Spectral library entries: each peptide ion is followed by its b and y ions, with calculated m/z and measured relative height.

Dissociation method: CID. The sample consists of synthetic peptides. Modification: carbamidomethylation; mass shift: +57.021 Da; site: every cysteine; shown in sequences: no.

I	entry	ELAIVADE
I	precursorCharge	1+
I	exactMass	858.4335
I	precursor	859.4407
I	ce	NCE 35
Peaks
263.087	5 [y2]
314.171	12 [b3]
334.124	3 [y3]
427.255	24 [b4]
433.193	38 [y4]
526.324	82 [b5]
546.277	19 [y5]
597.361	100 [b6]
617.314	20 [y6]
712.388	91 [b7]
730.398	4 [y7]

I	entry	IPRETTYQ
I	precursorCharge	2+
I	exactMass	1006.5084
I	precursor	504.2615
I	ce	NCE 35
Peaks
147.076	15 [y1]
211.144	1 [b2]
310.140	28 [y2]
349.695	1 [b6(2+)]
367.245	3 [b3]
399.193	1 [y6(2+)]
411.187	4 [y3]
431.227	8 [b7(2+)]
447.719	37 [y7(2+)]
496.288	24 [b4]
597.336	10 [b5]
641.278	2 [y5]
698.383	30 [b6]
797.379	6 [y6]
861.446	100 [b7]
894.432	12 [y7]

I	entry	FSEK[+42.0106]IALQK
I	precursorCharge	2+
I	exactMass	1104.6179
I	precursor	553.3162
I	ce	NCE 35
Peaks
235.108	12 [b2]
275.171	17 [y2]
364.150	5 [b3]
371.745	2 [y6(2+)]
388.255	56 [y3]
436.266	35 [y7(2+)]
459.293	100 [y4]
479.782	20 [y8(2+)]
534.256	34 [b4]
572.377	62 [y5]
647.340	39 [b5]
718.377	36 [b6]
742.482	45 [y6]
831.461	32 [b7]
871.525	51 [y7]
958.557	17 [y8]
959.520	39 [b8]

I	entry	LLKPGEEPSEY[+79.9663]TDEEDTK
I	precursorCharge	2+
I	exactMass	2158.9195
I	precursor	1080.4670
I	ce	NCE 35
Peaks
355.270	4 [b3]
363.187	2 [y3]
492.230	7 [y4]
509.345	2 [b5]
540.782	11 [b10(2+)]
605.213	3 [y9(2+)]
621.273	25 [y5]
638.387	4 [b6]
662.297	2 [b11(2+)]
697.256	4 [y11(2+)]
736.300	7 [y6]
767.430	39 [b7]
826.298	4 [y13(2+)]
834.856	3 [b14(2+)]
837.347	15 [y7]
854.809	10 [y14(2+)]
864.483	1 [b8]
899.377	3 [b15(2+)]
903.336	100 [y15(2+)]
951.515	6 [b9]
956.890	20 [b16(2+)]
967.383	68 [y16(2+)]
1007.414	13 [b17(2+)]
1023.925	12 [y17(2+)]
1296.452	10 [y10]
1323.587	9 [b11]
1393.504	78 [y11]
1424.635	5 [b12]
1522.547	5 [y12]
1539.661	23 [b13]
1651.589	1 [y13]
1668.704	11 [b14]
1708.611	26 [y14]
1797.747	9 [b15]
1805.664	86 [y15]
1912.774	21 [b16]